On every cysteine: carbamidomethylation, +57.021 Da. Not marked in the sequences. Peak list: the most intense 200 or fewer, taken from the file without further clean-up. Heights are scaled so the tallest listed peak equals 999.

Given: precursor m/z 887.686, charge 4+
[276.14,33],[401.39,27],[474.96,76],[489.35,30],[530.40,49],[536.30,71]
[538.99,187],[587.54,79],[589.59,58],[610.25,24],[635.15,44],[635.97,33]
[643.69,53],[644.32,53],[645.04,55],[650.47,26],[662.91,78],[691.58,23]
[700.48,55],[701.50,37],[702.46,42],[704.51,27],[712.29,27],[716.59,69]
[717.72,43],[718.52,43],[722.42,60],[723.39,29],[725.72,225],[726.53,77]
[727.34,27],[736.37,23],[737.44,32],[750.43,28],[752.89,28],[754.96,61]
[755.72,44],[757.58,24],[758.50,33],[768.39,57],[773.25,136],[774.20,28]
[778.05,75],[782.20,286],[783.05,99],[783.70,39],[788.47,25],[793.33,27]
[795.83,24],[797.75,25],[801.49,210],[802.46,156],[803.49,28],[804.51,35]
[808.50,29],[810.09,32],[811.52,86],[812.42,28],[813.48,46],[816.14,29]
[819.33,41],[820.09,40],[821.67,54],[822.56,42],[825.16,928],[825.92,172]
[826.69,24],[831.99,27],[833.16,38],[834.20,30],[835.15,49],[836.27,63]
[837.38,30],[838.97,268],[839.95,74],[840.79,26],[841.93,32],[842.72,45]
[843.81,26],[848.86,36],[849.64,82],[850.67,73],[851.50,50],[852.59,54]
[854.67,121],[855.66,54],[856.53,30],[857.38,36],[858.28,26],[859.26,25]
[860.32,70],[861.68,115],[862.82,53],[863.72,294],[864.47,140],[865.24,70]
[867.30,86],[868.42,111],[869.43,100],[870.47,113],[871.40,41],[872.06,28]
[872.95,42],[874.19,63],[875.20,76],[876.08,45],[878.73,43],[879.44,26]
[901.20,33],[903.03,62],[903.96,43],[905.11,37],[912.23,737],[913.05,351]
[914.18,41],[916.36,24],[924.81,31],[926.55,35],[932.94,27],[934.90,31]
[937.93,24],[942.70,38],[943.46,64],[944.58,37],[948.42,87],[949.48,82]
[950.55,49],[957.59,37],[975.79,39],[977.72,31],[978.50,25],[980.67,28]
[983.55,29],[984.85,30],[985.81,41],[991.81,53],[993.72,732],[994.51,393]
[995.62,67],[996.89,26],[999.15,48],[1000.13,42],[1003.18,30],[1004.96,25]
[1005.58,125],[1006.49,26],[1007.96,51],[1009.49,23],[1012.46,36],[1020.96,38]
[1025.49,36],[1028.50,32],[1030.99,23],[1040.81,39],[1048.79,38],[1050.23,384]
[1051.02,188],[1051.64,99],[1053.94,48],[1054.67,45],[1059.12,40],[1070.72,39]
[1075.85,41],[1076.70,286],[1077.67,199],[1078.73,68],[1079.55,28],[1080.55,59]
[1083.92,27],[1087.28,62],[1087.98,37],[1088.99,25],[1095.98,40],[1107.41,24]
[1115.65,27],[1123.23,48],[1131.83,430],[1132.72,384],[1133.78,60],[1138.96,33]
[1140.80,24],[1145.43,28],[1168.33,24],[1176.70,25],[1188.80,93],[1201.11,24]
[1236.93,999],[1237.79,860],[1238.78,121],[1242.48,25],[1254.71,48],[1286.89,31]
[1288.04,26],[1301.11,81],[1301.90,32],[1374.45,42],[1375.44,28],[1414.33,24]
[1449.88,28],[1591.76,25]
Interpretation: ARLPYTVFQPLYIYGPNTAKDCEQWFVDR
Chance of being right: 99%
Mods: only the fixed ones | Calculated monoisotopic mass: 3546.7394 Da | Intensity explained: 38% | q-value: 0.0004 | Measured neutral mass: 3546.715 Da | Residues the ladder does not order: A1-T6, P10-L11, G15-Q24, F26-R29
What each peak is: 536.30 y4; 538.99 b9(2+); 702.46 b6; 722.42 y5; 723.39 y5 13C; 725.72 b12(2+); 782.20 b13(2+); 801.49 b7; 825.16 y20(3+); 854.67 b14-18(2+); 863.72 b14(2+); 912.23 y15(2+); 948.42 b8; 993.72 y16(2+); 1050.23 y17(2+); 1076.70 b9; 1077.67 b9 13C; 1131.83 y18(2+); 1236.93 y20(2+); 1301.11 y21(2+); 1449.88 b12

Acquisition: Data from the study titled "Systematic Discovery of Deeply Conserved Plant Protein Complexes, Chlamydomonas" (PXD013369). The sample was taken from Chlamydomonas reinhardtii. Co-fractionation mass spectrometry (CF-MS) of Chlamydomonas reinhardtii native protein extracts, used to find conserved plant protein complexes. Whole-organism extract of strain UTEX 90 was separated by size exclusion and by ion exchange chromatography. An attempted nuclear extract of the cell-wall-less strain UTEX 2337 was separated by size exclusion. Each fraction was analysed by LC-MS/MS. For digestion, trypsin was used. Fragment tolerance: 0.5 m/z.